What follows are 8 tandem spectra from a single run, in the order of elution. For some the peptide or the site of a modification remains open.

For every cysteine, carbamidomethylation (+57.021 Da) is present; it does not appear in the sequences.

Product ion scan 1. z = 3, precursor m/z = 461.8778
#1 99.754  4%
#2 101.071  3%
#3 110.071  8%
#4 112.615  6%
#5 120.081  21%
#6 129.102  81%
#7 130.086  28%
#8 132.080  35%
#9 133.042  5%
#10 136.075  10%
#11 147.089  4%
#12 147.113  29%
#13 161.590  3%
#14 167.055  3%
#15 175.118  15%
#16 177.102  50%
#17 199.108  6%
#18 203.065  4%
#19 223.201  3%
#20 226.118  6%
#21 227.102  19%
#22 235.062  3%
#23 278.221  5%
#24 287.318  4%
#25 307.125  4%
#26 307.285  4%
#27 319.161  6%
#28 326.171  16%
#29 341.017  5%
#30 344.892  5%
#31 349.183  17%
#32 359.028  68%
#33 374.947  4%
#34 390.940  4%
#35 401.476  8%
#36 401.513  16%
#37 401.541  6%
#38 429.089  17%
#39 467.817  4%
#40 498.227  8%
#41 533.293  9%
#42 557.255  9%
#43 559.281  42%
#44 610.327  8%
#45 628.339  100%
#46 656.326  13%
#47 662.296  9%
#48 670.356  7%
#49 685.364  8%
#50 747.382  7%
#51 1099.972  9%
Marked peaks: none made
Rank 1: no confident match
Neutral mass: 1382.612 Da

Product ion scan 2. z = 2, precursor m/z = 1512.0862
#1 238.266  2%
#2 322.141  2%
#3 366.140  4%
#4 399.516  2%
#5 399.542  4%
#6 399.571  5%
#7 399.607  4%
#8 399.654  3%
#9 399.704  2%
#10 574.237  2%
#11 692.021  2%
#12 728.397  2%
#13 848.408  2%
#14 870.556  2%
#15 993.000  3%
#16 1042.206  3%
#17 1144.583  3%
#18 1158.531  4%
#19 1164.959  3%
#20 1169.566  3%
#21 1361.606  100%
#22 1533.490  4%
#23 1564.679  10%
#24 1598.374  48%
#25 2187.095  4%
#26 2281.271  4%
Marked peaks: none made
Rank 1: no reliable match
Neutral mass: 3022.158 Da

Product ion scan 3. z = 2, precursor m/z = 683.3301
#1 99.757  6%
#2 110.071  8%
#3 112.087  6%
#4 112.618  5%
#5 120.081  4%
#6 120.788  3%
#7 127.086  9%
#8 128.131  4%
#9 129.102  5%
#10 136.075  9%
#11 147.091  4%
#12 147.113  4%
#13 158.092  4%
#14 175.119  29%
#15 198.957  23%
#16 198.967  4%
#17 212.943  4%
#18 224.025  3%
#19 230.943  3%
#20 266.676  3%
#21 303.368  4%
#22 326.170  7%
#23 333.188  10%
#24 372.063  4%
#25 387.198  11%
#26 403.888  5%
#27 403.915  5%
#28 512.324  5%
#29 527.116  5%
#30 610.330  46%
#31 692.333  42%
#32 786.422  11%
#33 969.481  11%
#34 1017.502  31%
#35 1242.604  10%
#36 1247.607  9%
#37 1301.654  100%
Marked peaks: none made
Rank 1: unassigned
Neutral mass: 1364.646 Da

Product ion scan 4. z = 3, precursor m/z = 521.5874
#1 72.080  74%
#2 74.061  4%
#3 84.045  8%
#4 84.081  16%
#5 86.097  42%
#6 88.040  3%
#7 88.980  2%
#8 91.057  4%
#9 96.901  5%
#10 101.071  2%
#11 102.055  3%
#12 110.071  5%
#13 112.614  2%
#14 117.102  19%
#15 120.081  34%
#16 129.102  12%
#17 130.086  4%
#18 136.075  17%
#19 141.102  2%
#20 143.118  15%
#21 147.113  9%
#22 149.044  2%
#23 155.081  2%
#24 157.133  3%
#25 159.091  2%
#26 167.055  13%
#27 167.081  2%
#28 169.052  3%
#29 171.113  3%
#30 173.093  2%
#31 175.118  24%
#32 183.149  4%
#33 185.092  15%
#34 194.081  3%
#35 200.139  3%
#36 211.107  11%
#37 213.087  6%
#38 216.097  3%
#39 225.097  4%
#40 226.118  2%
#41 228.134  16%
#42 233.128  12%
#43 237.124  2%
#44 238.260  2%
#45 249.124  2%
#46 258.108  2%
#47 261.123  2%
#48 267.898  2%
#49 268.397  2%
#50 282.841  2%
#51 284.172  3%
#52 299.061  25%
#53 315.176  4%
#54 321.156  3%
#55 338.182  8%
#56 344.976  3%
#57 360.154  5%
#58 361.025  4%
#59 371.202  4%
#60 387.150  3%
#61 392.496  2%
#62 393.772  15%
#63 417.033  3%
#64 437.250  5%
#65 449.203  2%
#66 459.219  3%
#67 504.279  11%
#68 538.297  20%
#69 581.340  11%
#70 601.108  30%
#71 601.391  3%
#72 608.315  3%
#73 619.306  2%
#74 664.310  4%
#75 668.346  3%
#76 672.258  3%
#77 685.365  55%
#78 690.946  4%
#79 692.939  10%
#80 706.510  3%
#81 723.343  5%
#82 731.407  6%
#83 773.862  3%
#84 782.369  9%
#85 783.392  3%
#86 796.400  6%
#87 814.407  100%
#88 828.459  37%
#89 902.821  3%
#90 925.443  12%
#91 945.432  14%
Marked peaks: 74.061 y1²⁺, 84.081 immonium K-NH3, 86.097 immonium L/I, 88.040 immonium D, 110.071 immonium H, 120.081 immonium F, 129.102 y1-H2O, 130.086 y1-NH3, 136.075 immonium Y, 147.113 y1, 171.113 a2, 284.172 y2, 371.202 y3, 449.203 b4, 581.340 y5
Rank 1: TPYSPSSDFPISHK
Assignment confidence: very weak
Neutral mass: 1561.740 Da

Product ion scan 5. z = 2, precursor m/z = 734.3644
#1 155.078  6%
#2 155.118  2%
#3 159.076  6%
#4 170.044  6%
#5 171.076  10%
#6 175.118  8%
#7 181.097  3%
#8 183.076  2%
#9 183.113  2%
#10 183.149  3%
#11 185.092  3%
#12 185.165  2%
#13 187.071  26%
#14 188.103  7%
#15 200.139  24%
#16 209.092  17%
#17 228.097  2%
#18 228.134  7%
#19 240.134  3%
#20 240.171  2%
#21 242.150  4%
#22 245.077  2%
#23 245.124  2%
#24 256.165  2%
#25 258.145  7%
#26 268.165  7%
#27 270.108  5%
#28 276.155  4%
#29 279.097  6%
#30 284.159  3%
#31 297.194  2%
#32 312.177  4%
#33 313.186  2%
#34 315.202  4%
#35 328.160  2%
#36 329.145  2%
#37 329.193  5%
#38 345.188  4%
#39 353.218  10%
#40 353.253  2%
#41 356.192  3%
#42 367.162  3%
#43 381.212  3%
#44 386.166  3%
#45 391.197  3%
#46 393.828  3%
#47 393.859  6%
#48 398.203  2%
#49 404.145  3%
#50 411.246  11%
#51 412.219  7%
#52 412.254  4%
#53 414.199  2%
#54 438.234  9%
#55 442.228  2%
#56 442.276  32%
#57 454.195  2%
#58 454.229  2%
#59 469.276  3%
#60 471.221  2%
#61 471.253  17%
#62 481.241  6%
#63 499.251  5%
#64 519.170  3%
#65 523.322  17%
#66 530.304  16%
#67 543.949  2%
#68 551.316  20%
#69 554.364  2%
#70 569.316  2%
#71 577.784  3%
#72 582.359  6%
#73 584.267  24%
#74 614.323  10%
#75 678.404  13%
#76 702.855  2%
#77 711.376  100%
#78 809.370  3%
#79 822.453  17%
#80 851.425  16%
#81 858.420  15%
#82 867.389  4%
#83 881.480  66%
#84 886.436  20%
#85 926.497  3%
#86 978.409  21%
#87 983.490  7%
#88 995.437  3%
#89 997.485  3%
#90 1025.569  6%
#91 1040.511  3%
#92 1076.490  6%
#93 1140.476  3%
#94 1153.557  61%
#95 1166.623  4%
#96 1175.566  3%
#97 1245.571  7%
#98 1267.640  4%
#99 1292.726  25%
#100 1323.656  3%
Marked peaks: none made
Rank 1: no reliable match
Neutral mass: 1466.714 Da

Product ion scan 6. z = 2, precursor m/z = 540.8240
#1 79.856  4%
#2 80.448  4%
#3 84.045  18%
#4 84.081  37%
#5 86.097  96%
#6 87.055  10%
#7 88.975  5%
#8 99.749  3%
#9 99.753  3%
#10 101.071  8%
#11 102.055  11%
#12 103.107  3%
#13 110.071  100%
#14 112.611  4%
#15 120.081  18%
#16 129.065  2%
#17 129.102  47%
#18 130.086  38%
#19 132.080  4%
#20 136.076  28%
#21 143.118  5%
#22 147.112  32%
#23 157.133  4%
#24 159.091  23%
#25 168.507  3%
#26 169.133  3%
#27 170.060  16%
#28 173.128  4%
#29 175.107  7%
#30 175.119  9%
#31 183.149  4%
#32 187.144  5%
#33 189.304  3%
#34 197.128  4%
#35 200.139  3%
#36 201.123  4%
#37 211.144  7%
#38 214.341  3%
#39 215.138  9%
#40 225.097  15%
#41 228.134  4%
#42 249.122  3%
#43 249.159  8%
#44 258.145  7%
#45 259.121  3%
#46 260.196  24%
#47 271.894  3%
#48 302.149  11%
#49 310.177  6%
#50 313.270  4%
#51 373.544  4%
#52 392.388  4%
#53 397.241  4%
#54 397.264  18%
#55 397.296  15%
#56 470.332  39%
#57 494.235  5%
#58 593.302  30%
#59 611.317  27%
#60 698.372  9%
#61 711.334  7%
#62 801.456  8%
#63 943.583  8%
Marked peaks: 84.081 immonium K-NH3, 86.097 immonium L/I, 110.071 immonium H, 129.102 y1-H2O, 130.086 y1-NH3, 147.112 y1, 169.133 int VP-CO, 173.128 int SL-CO, 183.149 int PI-CO, 197.128 int VP, 201.123 int SL, 211.144 int PI, 225.097 b2, 260.196 y2, 397.241 int LSVP, 470.332 y4, 494.235 b5-H2O, 593.302 b6-H2O, 611.317 b6, 943.583 y9
Rank 1: HSSLSVPILK
Assignment confidence: moderate
Neutral mass: 1079.633 Da

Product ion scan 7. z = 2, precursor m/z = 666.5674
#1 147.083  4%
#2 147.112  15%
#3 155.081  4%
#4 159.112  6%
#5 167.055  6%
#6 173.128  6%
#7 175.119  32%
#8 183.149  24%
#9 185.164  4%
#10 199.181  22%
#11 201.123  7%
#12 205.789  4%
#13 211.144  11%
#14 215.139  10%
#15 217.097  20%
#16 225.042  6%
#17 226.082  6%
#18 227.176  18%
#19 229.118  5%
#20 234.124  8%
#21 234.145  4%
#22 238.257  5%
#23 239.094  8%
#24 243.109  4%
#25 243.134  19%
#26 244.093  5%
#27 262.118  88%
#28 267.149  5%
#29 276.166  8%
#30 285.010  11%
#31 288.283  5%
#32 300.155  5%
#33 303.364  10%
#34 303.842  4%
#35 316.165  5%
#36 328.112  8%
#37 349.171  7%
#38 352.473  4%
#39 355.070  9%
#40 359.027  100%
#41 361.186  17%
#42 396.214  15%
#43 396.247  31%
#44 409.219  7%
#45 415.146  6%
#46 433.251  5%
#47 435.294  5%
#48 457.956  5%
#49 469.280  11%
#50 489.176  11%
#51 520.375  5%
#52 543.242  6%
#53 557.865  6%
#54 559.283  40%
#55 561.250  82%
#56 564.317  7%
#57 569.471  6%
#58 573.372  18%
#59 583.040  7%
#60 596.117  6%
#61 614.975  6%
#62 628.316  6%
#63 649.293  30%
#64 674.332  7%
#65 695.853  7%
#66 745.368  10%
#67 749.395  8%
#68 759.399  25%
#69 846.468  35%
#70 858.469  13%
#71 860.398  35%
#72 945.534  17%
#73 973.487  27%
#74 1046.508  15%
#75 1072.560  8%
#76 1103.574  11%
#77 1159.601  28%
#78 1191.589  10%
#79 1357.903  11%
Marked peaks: none made
Rank 1: not identified
Neutral mass: 1331.120 Da

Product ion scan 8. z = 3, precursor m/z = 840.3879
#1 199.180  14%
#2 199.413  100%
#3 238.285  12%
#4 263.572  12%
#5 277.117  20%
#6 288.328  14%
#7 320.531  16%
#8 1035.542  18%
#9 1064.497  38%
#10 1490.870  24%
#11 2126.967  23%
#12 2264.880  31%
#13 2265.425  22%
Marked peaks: none made
Rank 1: unassigned
Neutral mass: 2518.142 Da

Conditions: The sample originates from Schistosoma mansoni. Experimental condition: material: esophageal fragment of adult worm; time: adult, 45 days after mouse infection. Protease used: trypsin. The mass spectrometer used for acquisition was Q Exactive HF.